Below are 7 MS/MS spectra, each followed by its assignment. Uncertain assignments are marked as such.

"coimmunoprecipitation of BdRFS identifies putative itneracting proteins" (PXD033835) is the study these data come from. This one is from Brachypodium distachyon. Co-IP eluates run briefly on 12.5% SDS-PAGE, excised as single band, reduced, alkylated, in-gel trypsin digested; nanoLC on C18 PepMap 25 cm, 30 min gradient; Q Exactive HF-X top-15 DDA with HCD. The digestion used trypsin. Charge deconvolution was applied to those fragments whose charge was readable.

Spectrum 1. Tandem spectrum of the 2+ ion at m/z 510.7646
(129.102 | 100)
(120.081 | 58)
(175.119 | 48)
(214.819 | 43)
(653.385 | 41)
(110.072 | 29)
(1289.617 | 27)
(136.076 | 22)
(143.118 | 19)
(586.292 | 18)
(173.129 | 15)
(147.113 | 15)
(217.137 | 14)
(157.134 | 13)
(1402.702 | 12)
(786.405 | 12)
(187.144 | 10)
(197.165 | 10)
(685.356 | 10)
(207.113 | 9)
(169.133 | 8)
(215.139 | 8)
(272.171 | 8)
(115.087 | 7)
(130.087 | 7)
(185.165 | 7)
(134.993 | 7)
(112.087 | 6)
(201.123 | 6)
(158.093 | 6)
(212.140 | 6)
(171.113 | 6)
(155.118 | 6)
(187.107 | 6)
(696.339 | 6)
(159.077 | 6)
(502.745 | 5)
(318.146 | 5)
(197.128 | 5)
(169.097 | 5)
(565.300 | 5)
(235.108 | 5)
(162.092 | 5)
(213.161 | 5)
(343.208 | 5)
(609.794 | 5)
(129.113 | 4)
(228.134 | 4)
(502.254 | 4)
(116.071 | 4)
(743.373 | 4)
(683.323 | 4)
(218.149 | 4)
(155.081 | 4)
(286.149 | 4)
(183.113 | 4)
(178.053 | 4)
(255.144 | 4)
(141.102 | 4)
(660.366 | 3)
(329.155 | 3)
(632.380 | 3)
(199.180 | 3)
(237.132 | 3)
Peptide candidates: unassigned

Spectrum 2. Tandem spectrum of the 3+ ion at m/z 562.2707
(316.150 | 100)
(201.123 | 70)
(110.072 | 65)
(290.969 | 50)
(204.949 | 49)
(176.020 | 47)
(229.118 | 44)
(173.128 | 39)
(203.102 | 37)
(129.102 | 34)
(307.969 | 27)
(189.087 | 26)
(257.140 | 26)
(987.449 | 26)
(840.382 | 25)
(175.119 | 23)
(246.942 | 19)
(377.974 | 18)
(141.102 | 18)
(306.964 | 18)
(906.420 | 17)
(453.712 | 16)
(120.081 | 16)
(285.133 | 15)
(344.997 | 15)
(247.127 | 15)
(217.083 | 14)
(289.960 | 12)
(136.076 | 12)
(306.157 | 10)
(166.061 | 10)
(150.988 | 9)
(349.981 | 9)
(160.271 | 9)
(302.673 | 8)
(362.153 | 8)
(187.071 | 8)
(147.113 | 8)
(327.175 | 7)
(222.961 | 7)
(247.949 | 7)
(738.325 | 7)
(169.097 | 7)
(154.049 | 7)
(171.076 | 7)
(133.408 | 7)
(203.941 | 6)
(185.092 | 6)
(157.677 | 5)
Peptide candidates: no confident match

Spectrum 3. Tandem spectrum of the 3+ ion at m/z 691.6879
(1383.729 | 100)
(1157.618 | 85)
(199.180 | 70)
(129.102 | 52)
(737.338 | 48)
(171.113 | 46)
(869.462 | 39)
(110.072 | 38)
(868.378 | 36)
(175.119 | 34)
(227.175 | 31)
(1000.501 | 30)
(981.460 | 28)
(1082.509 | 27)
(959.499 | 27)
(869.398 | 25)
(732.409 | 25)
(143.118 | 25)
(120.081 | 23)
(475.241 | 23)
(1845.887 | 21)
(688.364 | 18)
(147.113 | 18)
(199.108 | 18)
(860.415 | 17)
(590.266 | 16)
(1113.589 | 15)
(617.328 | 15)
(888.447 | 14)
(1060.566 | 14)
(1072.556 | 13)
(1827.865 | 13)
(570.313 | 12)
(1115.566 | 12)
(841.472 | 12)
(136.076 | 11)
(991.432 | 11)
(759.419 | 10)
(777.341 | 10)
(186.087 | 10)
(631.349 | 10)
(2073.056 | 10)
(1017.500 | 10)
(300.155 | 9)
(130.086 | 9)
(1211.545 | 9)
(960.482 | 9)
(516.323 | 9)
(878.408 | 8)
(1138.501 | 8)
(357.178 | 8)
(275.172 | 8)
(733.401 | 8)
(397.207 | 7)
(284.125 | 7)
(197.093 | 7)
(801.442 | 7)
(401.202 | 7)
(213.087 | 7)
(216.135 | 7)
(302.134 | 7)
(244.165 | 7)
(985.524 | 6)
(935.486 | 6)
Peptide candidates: no confident match

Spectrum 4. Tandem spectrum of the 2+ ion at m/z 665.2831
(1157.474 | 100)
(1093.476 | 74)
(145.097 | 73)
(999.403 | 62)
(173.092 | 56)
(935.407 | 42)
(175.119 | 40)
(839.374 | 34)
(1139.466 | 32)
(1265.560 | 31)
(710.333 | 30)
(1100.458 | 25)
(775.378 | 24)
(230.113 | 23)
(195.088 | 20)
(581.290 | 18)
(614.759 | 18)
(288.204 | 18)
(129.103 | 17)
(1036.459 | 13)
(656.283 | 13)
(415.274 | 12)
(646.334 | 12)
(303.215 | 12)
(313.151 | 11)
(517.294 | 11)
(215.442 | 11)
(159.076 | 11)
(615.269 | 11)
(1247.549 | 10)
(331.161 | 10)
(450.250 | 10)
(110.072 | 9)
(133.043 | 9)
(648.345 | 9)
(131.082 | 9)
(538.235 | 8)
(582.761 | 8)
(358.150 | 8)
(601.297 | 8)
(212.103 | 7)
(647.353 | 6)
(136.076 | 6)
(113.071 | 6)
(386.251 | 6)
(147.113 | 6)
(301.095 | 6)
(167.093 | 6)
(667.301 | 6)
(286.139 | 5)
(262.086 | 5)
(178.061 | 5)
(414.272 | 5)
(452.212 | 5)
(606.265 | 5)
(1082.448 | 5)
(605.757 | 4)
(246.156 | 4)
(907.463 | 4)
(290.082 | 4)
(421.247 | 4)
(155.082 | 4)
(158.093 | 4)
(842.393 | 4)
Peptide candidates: no reliable match

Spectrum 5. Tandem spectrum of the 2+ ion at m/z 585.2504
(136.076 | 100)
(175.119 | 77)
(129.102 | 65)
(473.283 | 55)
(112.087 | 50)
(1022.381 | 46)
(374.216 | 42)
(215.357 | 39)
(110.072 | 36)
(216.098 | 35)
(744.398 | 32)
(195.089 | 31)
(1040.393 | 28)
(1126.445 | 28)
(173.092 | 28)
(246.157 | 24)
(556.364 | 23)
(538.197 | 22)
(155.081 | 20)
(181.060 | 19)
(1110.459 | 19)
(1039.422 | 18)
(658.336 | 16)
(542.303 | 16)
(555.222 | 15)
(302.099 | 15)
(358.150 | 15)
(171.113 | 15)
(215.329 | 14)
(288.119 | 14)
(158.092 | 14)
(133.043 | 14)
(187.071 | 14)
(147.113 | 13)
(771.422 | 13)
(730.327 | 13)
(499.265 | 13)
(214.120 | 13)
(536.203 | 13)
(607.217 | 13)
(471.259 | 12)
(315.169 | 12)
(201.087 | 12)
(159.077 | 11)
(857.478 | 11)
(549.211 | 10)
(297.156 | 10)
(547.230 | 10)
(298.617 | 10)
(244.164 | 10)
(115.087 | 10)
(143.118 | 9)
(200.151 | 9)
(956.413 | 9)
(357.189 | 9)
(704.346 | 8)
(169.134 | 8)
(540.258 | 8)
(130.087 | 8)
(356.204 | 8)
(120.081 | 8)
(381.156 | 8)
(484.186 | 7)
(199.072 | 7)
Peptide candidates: none found

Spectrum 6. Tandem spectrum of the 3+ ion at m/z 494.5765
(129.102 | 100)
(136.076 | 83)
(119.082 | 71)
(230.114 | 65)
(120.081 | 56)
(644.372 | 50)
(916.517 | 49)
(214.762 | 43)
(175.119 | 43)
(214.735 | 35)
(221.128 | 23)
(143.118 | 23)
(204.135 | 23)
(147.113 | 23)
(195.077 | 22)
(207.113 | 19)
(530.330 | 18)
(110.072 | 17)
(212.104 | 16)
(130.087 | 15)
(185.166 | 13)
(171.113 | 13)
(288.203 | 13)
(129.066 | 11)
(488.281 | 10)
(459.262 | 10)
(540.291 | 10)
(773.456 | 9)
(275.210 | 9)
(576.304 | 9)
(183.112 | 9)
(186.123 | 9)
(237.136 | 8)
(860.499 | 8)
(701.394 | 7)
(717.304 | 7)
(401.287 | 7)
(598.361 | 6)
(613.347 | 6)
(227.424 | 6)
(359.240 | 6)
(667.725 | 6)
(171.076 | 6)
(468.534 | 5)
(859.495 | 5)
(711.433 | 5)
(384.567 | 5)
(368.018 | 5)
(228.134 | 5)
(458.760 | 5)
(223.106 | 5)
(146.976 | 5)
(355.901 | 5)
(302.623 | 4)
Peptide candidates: not identified

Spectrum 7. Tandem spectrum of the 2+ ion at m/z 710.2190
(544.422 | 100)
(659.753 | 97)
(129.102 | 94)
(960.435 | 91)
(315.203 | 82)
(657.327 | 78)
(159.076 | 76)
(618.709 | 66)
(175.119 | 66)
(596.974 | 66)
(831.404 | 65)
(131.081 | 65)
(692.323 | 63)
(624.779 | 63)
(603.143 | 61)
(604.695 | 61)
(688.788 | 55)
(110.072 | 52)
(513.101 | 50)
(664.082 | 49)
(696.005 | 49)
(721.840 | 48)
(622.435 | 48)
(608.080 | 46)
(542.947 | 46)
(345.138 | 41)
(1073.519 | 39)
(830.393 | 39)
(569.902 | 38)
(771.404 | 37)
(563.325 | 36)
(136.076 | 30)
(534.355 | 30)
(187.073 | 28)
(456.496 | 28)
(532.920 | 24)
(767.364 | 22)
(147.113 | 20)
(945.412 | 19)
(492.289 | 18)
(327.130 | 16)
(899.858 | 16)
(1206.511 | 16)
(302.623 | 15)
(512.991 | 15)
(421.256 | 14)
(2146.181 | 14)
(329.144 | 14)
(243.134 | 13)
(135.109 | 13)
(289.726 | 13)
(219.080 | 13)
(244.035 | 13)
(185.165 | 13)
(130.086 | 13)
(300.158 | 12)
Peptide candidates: unidentified